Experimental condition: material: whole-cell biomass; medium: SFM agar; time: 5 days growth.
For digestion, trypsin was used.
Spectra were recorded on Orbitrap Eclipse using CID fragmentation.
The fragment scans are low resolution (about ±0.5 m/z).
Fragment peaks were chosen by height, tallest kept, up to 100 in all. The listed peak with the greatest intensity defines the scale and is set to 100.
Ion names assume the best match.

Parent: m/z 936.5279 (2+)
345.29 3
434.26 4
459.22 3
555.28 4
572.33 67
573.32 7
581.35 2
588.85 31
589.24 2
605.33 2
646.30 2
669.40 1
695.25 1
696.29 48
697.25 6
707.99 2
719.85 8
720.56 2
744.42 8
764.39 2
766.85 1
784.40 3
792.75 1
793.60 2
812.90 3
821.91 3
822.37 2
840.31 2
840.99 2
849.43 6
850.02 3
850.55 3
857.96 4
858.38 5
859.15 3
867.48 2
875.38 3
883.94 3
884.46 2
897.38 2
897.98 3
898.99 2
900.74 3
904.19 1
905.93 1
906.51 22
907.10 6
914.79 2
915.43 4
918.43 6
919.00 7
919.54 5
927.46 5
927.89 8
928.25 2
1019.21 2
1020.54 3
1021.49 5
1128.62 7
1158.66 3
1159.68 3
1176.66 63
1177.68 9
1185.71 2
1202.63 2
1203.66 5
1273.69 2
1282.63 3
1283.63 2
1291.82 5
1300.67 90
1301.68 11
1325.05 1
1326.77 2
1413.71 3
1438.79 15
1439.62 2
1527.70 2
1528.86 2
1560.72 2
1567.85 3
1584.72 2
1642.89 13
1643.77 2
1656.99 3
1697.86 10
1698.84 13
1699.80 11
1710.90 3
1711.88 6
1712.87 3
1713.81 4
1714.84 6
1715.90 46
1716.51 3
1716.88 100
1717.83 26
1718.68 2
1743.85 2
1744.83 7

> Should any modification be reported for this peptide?
Yes, namely a TMTpro tag on the N-terminus and a TMTpro tag on K4.

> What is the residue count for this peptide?
The peptide has 11 residues.

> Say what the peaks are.
345.29 is y3, 434.26 is b1, 459.22 is y4, 555.28 is y5-NH3, 572.33 is y5, 573.32 is y5 isotope, 581.35 is b2, 588.85 is y8 2+, 696.29 is b3, 697.25 is b3 isotope, 719.85 is y10 2+, 744.42 is y7, 927.46 is precursor-H2O 2+, 1128.62 is b4, 1158.66 is y8-H2O, 1159.68 is y8-NH3, 1176.66 is y8, 1177.68 is y8 isotope, 1282.63 is b6-H2O, 1291.82 is y9, 1300.67 is b6, 1301.68 is b6 isotope, 1413.71 is b7, 1438.79 is y10, 1439.62 is y10 isotope, 1567.85 is b9-NH3, 1584.72 is b9, 1697.86 is b10, 1698.84 is b10 isotope

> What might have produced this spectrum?
(tmtpro)-EFDK(tmtpro)GDLNGLR [confident, 99%]

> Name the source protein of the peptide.
MucB/RseB N-terminal domain-containing protein (KY5_4729, A0A291QE18), residues 324 to 334.

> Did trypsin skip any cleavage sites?
1 altogether: after K4.

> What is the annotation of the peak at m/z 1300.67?
m/z 1300.67 is labelled b6, which refers to the first 6 residues (EFDKGD), charge 1+.